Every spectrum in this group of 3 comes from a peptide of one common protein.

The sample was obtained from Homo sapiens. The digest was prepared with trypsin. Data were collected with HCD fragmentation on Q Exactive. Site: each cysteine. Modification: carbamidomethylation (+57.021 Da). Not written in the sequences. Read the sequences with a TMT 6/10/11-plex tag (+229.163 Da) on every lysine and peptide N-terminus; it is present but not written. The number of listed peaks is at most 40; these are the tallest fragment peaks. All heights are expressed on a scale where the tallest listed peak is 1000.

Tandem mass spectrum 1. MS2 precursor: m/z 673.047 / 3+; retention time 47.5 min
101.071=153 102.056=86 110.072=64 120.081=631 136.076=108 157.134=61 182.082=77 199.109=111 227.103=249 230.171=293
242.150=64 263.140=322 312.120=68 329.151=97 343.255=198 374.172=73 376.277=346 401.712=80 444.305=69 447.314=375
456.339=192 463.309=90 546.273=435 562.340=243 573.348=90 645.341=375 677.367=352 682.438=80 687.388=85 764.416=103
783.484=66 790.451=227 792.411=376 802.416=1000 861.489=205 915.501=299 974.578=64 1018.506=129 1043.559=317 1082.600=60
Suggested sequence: ITENDIQIALDDAK
Confidence: 0.99
Ion assignments:
802.416: b5
447.314: y2
677.367: y4
376.277: y1
1043.559: b7
915.501: b6
230.171: cleaved tag
562.340: y3
790.451: y5
861.489: y6
343.255: b1
101.071: immonium Q
573.348: b3
102.056: immonium E
687.388: b4
444.305: b2
242.150: int. IQ
974.578: y7

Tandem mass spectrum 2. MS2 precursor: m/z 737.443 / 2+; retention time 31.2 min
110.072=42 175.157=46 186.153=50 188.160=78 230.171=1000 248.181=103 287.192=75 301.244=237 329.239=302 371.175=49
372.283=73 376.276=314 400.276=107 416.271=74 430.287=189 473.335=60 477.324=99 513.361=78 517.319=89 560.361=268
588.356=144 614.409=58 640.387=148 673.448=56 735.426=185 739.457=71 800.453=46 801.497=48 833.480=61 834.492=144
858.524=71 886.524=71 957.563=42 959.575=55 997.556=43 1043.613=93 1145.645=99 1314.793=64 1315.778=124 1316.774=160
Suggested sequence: VSTAFVYTK
Confidence: 0.99
Ion assignments:
230.171: cleaved tag
376.276: y1
329.239: b1
560.361: a4
301.244: a1
735.426: b5
640.387: y3
834.492: b6
588.356: b4
1145.645: y8
477.324: y2
517.319: b3
416.271: b2
886.524: y5
739.457: y4
997.556: b7
957.563: y6

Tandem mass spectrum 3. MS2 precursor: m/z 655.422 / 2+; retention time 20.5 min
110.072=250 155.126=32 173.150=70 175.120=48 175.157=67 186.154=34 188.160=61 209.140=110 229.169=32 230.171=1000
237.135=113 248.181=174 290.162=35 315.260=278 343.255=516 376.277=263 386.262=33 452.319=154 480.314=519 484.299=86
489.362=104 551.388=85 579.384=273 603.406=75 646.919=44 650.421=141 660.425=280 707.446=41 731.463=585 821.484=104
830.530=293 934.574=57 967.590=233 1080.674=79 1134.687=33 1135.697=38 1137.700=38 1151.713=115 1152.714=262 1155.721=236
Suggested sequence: LHVAGNLK
Confidence: 0.99
Ion assignments:
230.171: cleaved tag
731.463: y5
480.314: b2
343.255: b1
830.530: y6
660.425: y4
315.260: a1
579.384: b3
376.277: y1
110.072: immonium H
967.590: y7
452.319: a2
650.421: b4
237.135: int. HV
209.140: int. HV-CO
821.484: b6
489.362: y2
484.299: y7++
551.388: a3
603.406: y3
934.574: b7
707.446: b5

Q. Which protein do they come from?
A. Apolipoprotein B-100 (APOB, P04114).